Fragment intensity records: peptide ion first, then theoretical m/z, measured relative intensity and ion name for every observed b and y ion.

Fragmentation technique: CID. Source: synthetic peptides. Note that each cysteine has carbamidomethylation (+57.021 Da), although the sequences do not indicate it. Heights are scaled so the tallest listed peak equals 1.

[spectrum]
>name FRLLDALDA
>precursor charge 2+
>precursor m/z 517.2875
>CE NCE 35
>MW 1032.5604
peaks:
1. 205.08 [0.13] <y2>
2. 304.18 [0.02] <b2>
3. 318.17 [0.02] <y3>
4. 389.20 [0.02] <y4>
5. 415.25 [0.13] <b7²⁺>
6. 472.76 [1.00] <b8²⁺>
7. 504.23 [0.04] <y5>
8. 530.34 [0.08] <b4>
9. 645.37 [0.06] <b5>
10. 716.41 [0.09] <b6>
11. 730.40 [0.02] <y7>
12. 829.49 [0.43] <b7>
13. 944.52 [0.03] <b8>

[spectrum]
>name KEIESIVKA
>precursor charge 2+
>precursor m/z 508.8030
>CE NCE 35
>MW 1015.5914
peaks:
1. 218.15 [0.22] <y2>
2. 258.14 [0.04] <b2>
3. 317.22 [0.07] <y3>
4. 371.23 [0.05] <b3>
5. 400.23 [0.01] <b7²⁺>
6. 430.30 [0.03] <y4>
7. 464.28 [0.09] <b8²⁺>
8. 500.27 [1.00] <b4>
9. 517.33 [0.09] <y5>
10. 587.30 [0.02] <b5>
11. 646.38 [0.09] <y6>
12. 700.39 [0.18] <b6>
13. 759.46 [0.25] <y7>
14. 799.46 [0.92] <b7>
15. 888.50 [0.45] <y8>
16. 927.55 [0.02] <b8>

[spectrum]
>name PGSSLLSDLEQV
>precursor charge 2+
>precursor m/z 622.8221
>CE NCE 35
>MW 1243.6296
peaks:
1. 242.11 [0.02] <b3>
2. 246.14 [0.13] <y2>
3. 329.15 [0.02] <b4>
4. 375.19 [0.09] <y3>
5. 442.23 [0.17] <b5>
6. 488.27 [0.11] <y4>
7. 555.31 [1.00] <b6>
8. 603.30 [0.21] <y5>
9. 642.35 [0.29] <b7>
10. 690.33 [0.41] <y6>
11. 757.37 [0.14] <b8>
12. 803.41 [0.13] <y7>
13. 870.46 [0.25] <b9>
14. 916.50 [0.02] <y8>
15. 999.50 [0.43] <b10>
16. 1003.53 [0.02] <y9>
17. 1127.56 [0.23] <b11>

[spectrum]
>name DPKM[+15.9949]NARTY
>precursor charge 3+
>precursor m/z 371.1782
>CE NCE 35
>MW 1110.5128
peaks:
1. 171.09 [0.05] <b3²⁺>
2. 182.08 [0.22] <y1>
3. 213.09 [0.07] <b2>
4. 244.61 [0.10] <b4²⁺>
5. 255.64 [0.08] <y4²⁺>
6. 283.13 [0.12] <y2>
7. 301.63 [0.15] <b5²⁺>
8. 312.66 [0.08] <y5²⁺>
9. 337.15 [0.62] <b6²⁺>
10. 341.18 [0.08] <b3>
11. 386.18 [0.02] <y6²⁺>
12. 415.20 [0.12] <b7²⁺>
13. 439.23 [1.00] <y3>
14. 450.22 [0.37] <y7²⁺>
15. 465.73 [0.28] <b8²⁺>
16. 488.22 [0.03] <b4>
17. 498.75 [0.22] <y8²⁺>
18. 510.27 [0.15] <y4>
19. 602.26 [0.10] <b5>
20. 624.31 [0.08] <y5>

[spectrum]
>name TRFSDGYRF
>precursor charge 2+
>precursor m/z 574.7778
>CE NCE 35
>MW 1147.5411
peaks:
1. 258.16 [0.05] <b2>
2. 322.19 [0.01] <y2>
3. 405.22 [0.02] <b3>
4. 492.26 [0.36] <b4>
5. 524.25 [0.04] <y8²⁺>
6. 542.27 [1.00] <y4>
7. 607.28 [0.99] <b5>
8. 657.30 [0.03] <y5>
9. 664.30 [0.03] <b6>
10. 744.33 [0.07] <y6>
11. 827.37 [0.06] <b7>
12. 891.40 [0.16] <y7>

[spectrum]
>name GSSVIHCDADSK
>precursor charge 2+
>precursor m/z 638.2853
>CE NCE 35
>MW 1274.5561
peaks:
1. 234.14 [0.43] <y2>
2. 331.16 [0.08] <b4>
3. 349.17 [0.04] <y3>
4. 371.17 [0.01] <b7²⁺>
5. 416.67 [0.12] <y7²⁺>
6. 420.21 [0.21] <y4>
7. 444.25 [0.05] <b5>
8. 473.21 [0.11] <y8²⁺>
9. 522.74 [0.12] <y9²⁺>
10. 535.24 [0.09] <y5>
11. 565.23 [0.02] <b11²⁺>
12. 566.26 [0.26] <y10²⁺>
13. 581.30 [0.25] <b6>
14. 609.77 [0.02] <y11²⁺>
15. 695.27 [0.41] <y6>
16. 741.33 [0.07] <b7>
17. 832.33 [0.93] <y7>
18. 856.36 [0.30] <b8>
19. 927.40 [0.10] <b9>
20. 945.41 [0.43] <y8>
21. 1042.43 [1.00] <b10>
22. 1044.48 [0.06] <y9>
23. 1129.46 [0.11] <b11>
24. 1131.51 [0.02] <y10>

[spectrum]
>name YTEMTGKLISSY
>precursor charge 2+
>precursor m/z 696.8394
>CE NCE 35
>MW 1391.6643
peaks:
1. 265.12 [0.06] <b2>
2. 269.11 [0.15] <y2>
3. 356.15 [0.28] <y3>
4. 394.16 [0.09] <b3>
5. 469.23 [0.05] <y4>
6. 519.27 [0.02] <b9²⁺>
7. 525.20 [0.08] <b4>
8. 562.79 [0.03] <b10²⁺>
9. 564.78 [0.02] <y10²⁺>
10. 582.31 [0.06] <y5>
11. 606.30 [0.10] <b11²⁺>
12. 615.31 [0.01] <y11²⁺>
13. 626.25 [0.09] <b5>
14. 683.27 [0.02] <b6>
15. 710.41 [0.04] <y6>
16. 767.43 [0.36] <y7>
17. 811.37 [0.07] <b7>
18. 868.48 [0.29] <y8>
19. 924.45 [0.15] <b8>
20. 999.52 [0.15] <y9>
21. 1037.53 [1.00] <b9>
22. 1124.57 [0.24] <b10>
23. 1128.56 [0.17] <y10>
24. 1211.60 [0.07] <b11>
25. 1229.61 [0.02] <y11>

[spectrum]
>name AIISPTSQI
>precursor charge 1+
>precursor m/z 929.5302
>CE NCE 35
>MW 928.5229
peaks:
1. 347.19 [0.03] <y3>
2. 385.24 [0.02] <b4>
3. 448.24 [0.02] <y4>
4. 545.29 [1.00] <y5>
5. 583.34 [0.08] <b6>
6. 632.33 [0.83] <y6>
7. 670.38 [0.14] <b7>
8. 745.41 [0.20] <y7>
9. 798.44 [0.55] <b8>

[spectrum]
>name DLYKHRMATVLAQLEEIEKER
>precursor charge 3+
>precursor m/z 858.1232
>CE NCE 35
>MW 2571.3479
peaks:
1. 304.16 [0.06] <y2>
2. 392.18 [0.04] <b3>
3. 402.22 [0.04] <y6²⁺>
4. 407.22 [0.01] <b6²⁺>
5. 432.26 [0.26] <y3>
6. 466.74 [0.02] <y7²⁺>
7. 472.74 [0.01] <b7²⁺>
8. 508.26 [0.05] <b8²⁺>
9. 523.28 [0.05] <y8²⁺>
10. 558.78 [0.07] <b9²⁺>
11. 561.30 [0.22] <y4>
12. 587.31 [0.09] <y9²⁺>
13. 608.32 [0.17] <b10²⁺>
14. 622.83 [0.07] <y10²⁺>
15. 657.34 [0.05] <b5>
16. 664.86 [0.65] <b11²⁺>
17. 674.38 [0.30] <y5>
18. 679.37 [0.17] <y11²⁺>
19. 700.38 [0.84] <b12²⁺>
20. 728.90 [0.07] <y12²⁺>
21. 764.41 [0.96] <b13²⁺>
22. 779.43 [0.05] <y13²⁺>
23. 803.43 [0.49] <y6>
24. 813.44 [0.18] <b6>
25. 814.95 [0.27] <y14²⁺>
26. 820.95 [1.00] <b14²⁺>
27. 880.47 [0.07] <y15²⁺>
28. 885.47 [0.35] <b15²⁺>
29. 932.47 [0.96] <y7>
30. 944.48 [0.05] <b7>
31. 949.99 [0.41] <b16²⁺>
32. 958.52 [0.20] <y16²⁺>
33. 1006.54 [0.24] <b17²⁺>
34. 1015.51 [0.10] <b8>
35. 1027.05 [0.56] <y17²⁺>
36. 1045.55 [0.67] <y8>
37. 1071.06 [0.50] <b18²⁺>
38. 1091.09 [0.10] <y18²⁺>
39. 1116.56 [0.04] <b9>
40. 1135.10 [0.11] <b19²⁺>
41. 1172.63 [0.10] <y19²⁺>
42. 1173.61 [0.41] <y9>
43. 1199.63 [0.27] <b20²⁺>
44. 1215.63 [0.11] <b10>
45. 1244.65 [0.46] <y10>
46. 1328.71 [0.10] <b11>
47. 1357.73 [0.16] <y11>
48. 1399.75 [0.09] <b12>
49. 1456.80 [0.04] <y12>
50. 1527.81 [0.04] <b13>
51. 1640.89 [0.01] <b14>

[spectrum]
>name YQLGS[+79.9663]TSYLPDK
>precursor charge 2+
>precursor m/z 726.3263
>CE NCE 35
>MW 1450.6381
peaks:
1. 262.14 [0.10] <y2>
2. 292.13 [0.68] <b2>
3. 359.19 [1.00] <y3>
4. 361.69 [0.04] <y6²⁺>
5. 405.21 [0.18] <b3>
6. 412.21 [0.07] <y7²⁺>
7. 462.23 [0.26] <b4>
8. 472.28 [0.38] <y4>
9. 524.22 [0.17] <y9²⁺>
10. 580.77 [0.26] <y10²⁺>
11. 629.23 [0.14] <b5>
12. 635.34 [0.24] <y5>
13. 644.79 [0.20] <y11²⁺>
14. 817.31 [0.03] <b7>
15. 823.42 [0.10] <y7>
16. 980.38 [0.05] <b8>
17. 990.42 [0.18] <y8>
18. 1047.44 [0.29] <y9>
19. 1093.46 [0.12] <b9>
20. 1160.52 [0.63] <y10>
21. 1190.51 [0.10] <b10>
22. 1288.58 [0.01] <y11>
23. 1305.54 [0.04] <b11>

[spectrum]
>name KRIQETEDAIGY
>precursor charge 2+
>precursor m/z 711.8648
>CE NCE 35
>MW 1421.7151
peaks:
1. 239.10 [0.05] <y2>
2. 285.20 [0.02] <b2>
3. 352.19 [0.04] <y3>
4. 398.29 [0.03] <b3>
5. 423.22 [0.04] <y4>
6. 443.24 [0.03] <b7²⁺>
7. 500.76 [0.13] <b8²⁺>
8. 526.35 [0.11] <b4>
9. 536.28 [0.39] <b9²⁺>
10. 538.25 [0.02] <y5>
11. 592.82 [1.00] <b10²⁺>
12. 621.33 [0.28] <b11²⁺>
13. 655.39 [0.13] <b5>
14. 667.29 [0.01] <y6>
15. 756.44 [0.04] <b6>
16. 768.34 [0.04] <y7>
17. 885.48 [0.10] <b7>
18. 1000.51 [0.24] <b8>
19. 1071.54 [0.20] <b9>
20. 1184.63 [0.06] <b10>
21. 1294.63 [0.02] <y11>

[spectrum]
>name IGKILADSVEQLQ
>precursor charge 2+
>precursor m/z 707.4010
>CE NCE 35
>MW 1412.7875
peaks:
1. 260.16 [0.22] <y2>
2. 299.21 [0.12] <b3>
3. 356.22 [0.03] <b7²⁺>
4. 388.22 [0.16] <y3>
5. 399.74 [0.09] <b8²⁺>
6. 412.29 [0.29] <b4>
7. 449.27 [0.07] <b9²⁺>
8. 513.80 [0.09] <b10²⁺>
9. 517.26 [0.31] <y4>
10. 525.38 [0.81] <b5>
11. 577.82 [0.48] <b11²⁺>
12. 596.41 [0.71] <b6>
13. 616.33 [0.24] <y5>
14. 622.35 [0.22] <y11²⁺>
15. 634.37 [0.62] <b12²⁺>
16. 650.86 [0.41] <y12²⁺>
17. 711.44 [0.10] <b7>
18. 798.47 [0.21] <b8>
19. 818.39 [0.26] <y7>
20. 889.43 [0.66] <y8>
21. 897.54 [0.78] <b9>
22. 1002.51 [0.28] <y9>
23. 1026.58 [0.38] <b10>
24. 1115.59 [0.09] <y10>
25. 1154.64 [0.64] <b11>
26. 1243.69 [0.02] <y11>
27. 1267.73 [1.00] <b12>